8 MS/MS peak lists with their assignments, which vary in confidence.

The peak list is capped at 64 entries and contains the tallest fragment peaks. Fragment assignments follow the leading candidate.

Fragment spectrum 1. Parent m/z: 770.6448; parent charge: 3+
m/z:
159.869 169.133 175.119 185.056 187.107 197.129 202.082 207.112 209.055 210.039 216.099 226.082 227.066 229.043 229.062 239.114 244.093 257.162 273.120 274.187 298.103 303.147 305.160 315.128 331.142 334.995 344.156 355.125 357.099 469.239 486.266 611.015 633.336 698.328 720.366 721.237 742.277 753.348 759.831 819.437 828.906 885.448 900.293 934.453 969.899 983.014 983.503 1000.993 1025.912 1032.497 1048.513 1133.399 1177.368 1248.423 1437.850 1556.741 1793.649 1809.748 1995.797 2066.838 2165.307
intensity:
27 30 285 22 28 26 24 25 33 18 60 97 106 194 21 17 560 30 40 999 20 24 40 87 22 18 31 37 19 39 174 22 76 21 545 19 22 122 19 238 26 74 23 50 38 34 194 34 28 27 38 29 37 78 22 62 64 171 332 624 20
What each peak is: 175.119: y1, 274.187: y2, 486.266: y4, 633.336: y5, 720.366: y6, 819.437: y7, 934.453: y8, 1048.513: y9, 1809.748: y15, 969.899: y16++, 1995.797: y17, 2066.838: y18, 244.093: b2, 315.128: b3, 257.162: y2-NH3, 469.239: y4-NH3, 226.082: b2-H2O, 227.066: b2-NH3, 298.103: b3-NH3, 355.125: b4-NH3, 216.099: a2, 187.107: int VS
Ranking:
1. DQAGEYEC(+57.02)SAENDVSFPDVR, carrying a sodium ion in place of a proton (+21.982 Da) at an undetermined site [good]

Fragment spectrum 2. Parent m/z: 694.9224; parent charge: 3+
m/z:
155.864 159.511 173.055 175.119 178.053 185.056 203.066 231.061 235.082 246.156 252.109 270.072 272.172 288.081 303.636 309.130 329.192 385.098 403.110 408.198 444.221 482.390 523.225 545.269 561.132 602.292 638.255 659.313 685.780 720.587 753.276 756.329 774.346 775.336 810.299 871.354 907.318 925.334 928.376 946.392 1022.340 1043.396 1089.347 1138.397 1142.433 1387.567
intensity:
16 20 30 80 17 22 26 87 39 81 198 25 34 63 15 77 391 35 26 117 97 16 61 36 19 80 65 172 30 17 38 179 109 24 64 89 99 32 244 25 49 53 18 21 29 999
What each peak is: no ion series assigned
Ranking: no peptide assigned

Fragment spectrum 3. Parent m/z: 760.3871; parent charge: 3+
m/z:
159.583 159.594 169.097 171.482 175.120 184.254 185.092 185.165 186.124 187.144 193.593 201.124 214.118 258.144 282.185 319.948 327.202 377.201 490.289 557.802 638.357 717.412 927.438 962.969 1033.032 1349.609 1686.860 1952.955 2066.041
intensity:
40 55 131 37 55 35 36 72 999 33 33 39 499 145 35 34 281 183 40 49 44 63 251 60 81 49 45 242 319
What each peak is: 377.201: y3, 490.289: y4, 717.412: y6, 927.438: y15++, 1952.955: y16, 2066.041: y17, 214.118: b2, 327.202: b3, 258.144: y2-H2O, 186.124: a2, 201.124: int VT
Ranking:
1. NVLVTLYERDEDN(+0.98)NLLTEK [fair]

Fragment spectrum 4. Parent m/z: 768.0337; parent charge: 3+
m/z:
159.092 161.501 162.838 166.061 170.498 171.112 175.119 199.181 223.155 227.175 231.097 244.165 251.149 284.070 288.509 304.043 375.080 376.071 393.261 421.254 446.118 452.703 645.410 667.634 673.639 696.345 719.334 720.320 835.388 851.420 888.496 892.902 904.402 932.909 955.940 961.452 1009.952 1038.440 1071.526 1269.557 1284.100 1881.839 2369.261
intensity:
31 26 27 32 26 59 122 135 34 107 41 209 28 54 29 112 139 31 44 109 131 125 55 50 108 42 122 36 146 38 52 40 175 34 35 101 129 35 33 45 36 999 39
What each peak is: 175.119: y1, 645.410: y5, 888.496: y7, 696.345: y12++, 835.388: y14++, 892.902: y15++, 1881.839: y16, 1009.952: y17++, 673.639: y17+++, 171.112: b2, 421.254: b4, 932.909: y16-NH3++, 393.261: a4, 199.181: int LL-CO, 223.155: int IH-CO, 227.175: int LL, 251.149: int IH
Ranking:
1. AVIHPDYDAASHDQDIMLLR, carrying a sodium ion in place of a proton (+21.982 Da) at an undetermined site [tentative]

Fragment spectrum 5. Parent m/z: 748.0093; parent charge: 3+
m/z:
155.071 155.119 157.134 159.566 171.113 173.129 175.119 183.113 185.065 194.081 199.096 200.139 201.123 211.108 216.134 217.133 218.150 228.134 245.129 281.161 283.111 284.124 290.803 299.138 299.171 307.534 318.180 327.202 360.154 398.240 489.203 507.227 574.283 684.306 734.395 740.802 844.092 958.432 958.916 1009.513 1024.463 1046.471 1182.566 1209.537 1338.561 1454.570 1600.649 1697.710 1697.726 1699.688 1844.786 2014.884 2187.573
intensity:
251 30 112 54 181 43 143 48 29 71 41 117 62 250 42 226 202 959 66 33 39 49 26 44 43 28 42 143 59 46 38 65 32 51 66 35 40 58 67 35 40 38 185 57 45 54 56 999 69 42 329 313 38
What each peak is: 218.150: y2, 507.227: y4, 1046.471: y8, 1209.537: y9, 1338.561: y10, 1600.649: y12, 1697.710: y13, 1844.786: y14, 2014.884: y16, 228.134: b2, 327.202: b3, 398.240: b4, 201.123: y2-NH3, 211.108: b2-NH3, 200.139: a2, 171.113: int VA, 217.133: int FP-CO, 245.129: int FP, 299.171: int QVA, 318.180: int VAF, 360.154: int PFD
Ranking:
1. VQVAFPFDEYFQIEC(+57.02)EAK with a sodium ion in place of a proton (+21.982 Da) (unlocalised) [good]

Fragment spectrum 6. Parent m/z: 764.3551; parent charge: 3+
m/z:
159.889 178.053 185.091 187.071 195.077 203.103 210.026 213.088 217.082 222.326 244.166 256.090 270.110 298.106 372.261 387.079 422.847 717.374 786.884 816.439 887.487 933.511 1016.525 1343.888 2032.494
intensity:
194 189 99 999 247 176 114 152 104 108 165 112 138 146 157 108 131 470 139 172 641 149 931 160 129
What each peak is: 244.166: y2, 372.261: y3, 717.374: y6, 816.439: y7, 887.487: y8, 1016.525: y9, 786.884: y14++, 213.088: b2-H2O, 270.110: b3-H2O, 203.103: a2, 187.071: int GE, 217.082: int ES
Ranking:
1. ETGESSQAEENIEAVDETKPK [good]

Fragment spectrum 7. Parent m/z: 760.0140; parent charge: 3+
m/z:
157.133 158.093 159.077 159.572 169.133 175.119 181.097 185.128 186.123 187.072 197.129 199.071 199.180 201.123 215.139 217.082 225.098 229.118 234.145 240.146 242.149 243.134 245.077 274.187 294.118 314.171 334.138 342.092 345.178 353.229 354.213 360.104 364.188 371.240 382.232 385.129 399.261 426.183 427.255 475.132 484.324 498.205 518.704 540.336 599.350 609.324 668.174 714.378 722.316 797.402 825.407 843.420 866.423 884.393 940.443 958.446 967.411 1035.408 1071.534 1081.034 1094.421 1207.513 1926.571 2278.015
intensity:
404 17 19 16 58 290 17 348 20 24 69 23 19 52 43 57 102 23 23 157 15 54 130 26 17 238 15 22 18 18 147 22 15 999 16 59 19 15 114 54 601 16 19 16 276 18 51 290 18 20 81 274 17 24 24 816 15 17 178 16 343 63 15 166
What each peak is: 175.119: y1, 274.187: y2, 371.240: y3, 186.123: y3++, 484.324: y4, 599.350: y5, 714.378: y6, 843.420: y7, 958.446: y8, 1071.534: y9, 185.128: b2, 314.171: b3, 427.255: b4, 540.336: b5, 1094.421: b9, 1207.513: b10, 158.093: y1-NH3, 353.229: y3-H2O, 354.213: y3-NH3, 825.407: y7-H2O, 940.443: y8-H2O, 157.133: a2, 399.261: a4, 2278.015: precursor, 169.133: int PV-CO, 197.129: int PV, 201.123: int DL-CO, 215.139: int LE-CO, 217.082: int ED-CO, 229.118: int DL, 242.149: int LQ, 243.134: int LE, 245.077: int ED, 342.092: int DED-H2O, 360.104: int DED, 475.132: int DEDD
Ranking:
1. ALEILQEEDLIDEDDIPVR plus an iron(III) ion in place of three protons (+52.911 Da), site not determined [good]

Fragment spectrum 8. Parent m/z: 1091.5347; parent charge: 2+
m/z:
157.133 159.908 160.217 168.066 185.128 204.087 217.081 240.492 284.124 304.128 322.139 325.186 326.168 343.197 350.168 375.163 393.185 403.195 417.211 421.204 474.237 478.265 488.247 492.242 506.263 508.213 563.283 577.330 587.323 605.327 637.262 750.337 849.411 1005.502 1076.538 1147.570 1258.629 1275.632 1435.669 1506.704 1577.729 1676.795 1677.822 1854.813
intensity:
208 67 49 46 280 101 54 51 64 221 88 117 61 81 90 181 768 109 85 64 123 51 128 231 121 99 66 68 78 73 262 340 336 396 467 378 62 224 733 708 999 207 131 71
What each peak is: 393.185: y2, 508.213: y3, 637.262: y4, 750.337: y5, 849.411: y6, 1005.502: y8, 1076.538: y9, 1147.570: y10, 1275.632: y11, 1435.669: y12, 1506.704: y13, 1577.729: y14, 1676.795: y15, 185.128: b2, 343.197: b4, 506.263: b5, 605.327: b6, 1258.629: y11-NH3, 325.186: b4-H2O, 488.247: b5-H2O, 587.323: b6-H2O, 157.133: a2, 478.265: a5, 577.330: a6, 304.128: int ASY-H2O, 322.139: int ASY, 350.168: int SYV, 421.204: int ASYV
Ranking:
1. ALASYVAAC(+57.02)QAAGVVIEDW(+31.99)R [good]

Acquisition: The sample under study is from Homo sapiens. The protein sample was treated with trypsin for digestion. Recorded on Q Exactive. Where isotope peaks gave a fragment's charge, it was converted to its singly charged m/z.